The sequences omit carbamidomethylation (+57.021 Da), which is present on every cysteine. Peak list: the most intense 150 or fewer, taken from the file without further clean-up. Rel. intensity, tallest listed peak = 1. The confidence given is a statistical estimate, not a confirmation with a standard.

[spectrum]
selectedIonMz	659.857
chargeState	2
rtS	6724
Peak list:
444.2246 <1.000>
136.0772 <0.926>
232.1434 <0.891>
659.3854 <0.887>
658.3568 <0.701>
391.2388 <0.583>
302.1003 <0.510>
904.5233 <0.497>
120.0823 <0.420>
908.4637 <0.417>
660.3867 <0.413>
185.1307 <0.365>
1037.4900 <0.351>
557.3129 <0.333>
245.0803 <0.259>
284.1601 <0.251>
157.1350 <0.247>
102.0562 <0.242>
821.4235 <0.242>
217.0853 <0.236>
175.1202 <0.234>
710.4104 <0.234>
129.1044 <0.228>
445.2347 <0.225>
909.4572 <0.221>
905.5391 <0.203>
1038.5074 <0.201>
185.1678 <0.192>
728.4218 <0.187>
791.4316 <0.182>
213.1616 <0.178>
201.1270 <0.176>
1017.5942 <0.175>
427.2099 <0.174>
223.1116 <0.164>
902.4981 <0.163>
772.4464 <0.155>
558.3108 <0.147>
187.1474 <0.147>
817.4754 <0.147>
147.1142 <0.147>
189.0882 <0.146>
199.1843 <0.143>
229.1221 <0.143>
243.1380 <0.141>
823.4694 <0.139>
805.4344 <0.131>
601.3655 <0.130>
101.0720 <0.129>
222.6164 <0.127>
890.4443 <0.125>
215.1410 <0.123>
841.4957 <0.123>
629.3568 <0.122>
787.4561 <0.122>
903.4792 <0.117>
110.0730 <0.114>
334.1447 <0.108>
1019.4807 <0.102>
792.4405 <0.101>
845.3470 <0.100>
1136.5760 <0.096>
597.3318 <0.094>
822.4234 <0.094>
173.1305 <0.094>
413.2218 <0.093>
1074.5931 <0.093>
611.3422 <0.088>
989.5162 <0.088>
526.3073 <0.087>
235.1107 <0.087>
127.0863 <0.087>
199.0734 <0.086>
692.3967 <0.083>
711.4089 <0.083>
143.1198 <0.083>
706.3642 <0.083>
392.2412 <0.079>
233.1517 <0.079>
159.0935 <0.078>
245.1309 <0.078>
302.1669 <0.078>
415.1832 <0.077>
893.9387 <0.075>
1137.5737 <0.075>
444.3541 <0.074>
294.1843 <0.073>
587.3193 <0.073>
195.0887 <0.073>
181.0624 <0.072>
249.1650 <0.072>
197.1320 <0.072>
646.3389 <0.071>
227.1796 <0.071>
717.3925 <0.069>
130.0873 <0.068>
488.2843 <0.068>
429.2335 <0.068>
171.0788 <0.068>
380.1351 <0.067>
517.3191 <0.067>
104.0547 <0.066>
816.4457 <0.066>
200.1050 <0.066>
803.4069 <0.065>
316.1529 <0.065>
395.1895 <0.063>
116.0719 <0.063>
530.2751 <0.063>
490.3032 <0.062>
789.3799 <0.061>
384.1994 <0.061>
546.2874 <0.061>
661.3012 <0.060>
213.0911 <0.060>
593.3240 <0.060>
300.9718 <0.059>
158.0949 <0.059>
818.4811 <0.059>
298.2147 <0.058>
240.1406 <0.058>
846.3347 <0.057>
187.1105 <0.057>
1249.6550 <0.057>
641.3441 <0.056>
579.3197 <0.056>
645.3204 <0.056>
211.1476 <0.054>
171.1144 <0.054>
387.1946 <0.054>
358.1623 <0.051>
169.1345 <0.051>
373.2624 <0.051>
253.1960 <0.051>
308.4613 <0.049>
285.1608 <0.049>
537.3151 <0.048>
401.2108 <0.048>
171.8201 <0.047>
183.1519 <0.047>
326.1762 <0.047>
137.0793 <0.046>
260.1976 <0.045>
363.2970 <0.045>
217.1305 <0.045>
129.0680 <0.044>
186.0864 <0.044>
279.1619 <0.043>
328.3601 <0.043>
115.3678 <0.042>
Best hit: DEGLLSDVVPFK
Certainty: almost certain, 99%
PTMs: none | Calculated monoisotopic mass: 1317.6816 Da | Matched intensity: 18% | Cleavages seen: 8 of 11 | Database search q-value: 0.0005 | Organism: Homo sapiens | Neutral mass: 1317.699 Da | Cleavage: one end was not made by the enzyme
Annotated peaks: y3 at 391.24, b3 at 302.10, y8 at 904.52, imm F at 120.08, b2 at 245.08, imm E at 102.06, a2 at 217.09, y1-18 at 129.10, y7 at 791.43, y9 at 1017.59, y1 at 147.11, y7 iso1 at 792.44, y3 iso1 at 392.24, b4 at 415.18, y2 at 294.18, y1-17 at 130.09, y4 at 490.30, y11-18^2 at 593.32

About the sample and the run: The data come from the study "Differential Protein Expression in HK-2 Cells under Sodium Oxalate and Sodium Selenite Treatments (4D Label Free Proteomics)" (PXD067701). The sample is from Homo sapiens. Sample details: strain: HK-2; material: cells. The proteins had been digested by trypsin. For these measurements the instrument was Q Exactive and fragmentation was done by HCD.